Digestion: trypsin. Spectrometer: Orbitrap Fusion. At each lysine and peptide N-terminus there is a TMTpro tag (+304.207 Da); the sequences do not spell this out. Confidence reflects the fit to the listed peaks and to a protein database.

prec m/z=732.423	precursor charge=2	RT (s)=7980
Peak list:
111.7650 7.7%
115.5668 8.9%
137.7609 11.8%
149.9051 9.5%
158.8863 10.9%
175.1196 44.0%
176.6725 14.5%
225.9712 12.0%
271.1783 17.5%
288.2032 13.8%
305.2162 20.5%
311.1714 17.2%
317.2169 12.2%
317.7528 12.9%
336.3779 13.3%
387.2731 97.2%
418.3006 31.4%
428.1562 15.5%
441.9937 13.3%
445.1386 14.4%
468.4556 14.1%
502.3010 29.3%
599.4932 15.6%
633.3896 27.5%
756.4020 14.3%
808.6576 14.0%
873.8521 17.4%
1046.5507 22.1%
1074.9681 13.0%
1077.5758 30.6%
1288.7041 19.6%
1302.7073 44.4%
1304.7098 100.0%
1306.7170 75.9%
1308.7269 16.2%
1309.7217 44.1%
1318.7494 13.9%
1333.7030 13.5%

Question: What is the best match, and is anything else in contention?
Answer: LSQISEDVIR - 99%

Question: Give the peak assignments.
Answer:
175.12	y1
271.18	y2-17
288.20	y2
305.22	cleaved tag
387.27	y3
418.30	b1
502.30	y4
633.39	b3
1046.55	y9
1077.58	b7

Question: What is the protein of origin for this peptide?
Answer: SLIT-ROBO Rho GTPase-activating protein 3 (Srgap3, Q812A2), residues 128 to 137.

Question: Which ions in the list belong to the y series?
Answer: y1, y2, y3, y4 and y9.